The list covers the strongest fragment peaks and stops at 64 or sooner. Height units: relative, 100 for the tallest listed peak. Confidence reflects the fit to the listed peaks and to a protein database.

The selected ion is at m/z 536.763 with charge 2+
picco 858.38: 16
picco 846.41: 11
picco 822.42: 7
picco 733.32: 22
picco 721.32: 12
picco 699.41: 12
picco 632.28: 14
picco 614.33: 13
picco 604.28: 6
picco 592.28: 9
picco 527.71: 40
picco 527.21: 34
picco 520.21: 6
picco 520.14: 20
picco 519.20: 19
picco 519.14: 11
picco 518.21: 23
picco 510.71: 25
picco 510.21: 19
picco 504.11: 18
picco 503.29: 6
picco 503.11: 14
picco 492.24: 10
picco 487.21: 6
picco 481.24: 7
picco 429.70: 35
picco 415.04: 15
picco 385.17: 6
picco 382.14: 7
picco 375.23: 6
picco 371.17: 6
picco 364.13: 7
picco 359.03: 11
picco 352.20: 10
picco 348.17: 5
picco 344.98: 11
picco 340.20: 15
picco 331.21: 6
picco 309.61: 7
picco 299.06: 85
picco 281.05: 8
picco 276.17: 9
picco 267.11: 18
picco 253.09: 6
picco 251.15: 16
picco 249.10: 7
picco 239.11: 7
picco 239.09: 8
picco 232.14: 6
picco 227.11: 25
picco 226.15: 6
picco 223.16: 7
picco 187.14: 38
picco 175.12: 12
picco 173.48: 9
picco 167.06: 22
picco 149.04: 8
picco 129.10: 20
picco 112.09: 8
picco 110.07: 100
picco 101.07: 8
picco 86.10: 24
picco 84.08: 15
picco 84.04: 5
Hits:
- TIHEHDLHA - 99%
Modified residues: none
Backbone bonds with an ion: 6 of 8
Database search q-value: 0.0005
Taxon: Homo sapiens
Observed mass: 1071.511 Da
Fragment matches: 84.04 = imm. E-H2O, 86.10 = imm. L/I, 110.07 = imm. H, 187.14 = a2, 227.11 = y2, 340.20 = y3, 352.20 = b3, 364.13 = internal EHD-H2O, 382.14 = internal EHD, 429.70 = y7 2+, 481.24 = b4, 492.24 = b8 2+, 519.20 = internal HEHD, 592.28 = y5, 721.32 = y6, 733.32 = b6, 846.41 = b7, 858.38 = y7

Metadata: This sample is of Homo sapiens origin. Experimental condition: run type: fraction series; strain: SK-N-MC expressing HLA-A*02:01; material: cells; health: Ewing sarcoma; treatment: interferon gamma; dose: 100 IU/mL; time: 24 h; extract: HLA class I peptides (bb7.2 immunoprecipitation); fraction: 10. Note that the peptides were measured with no protease digestion. Precursors were fragmented using HCD; instrument: Orbitrap Fusion.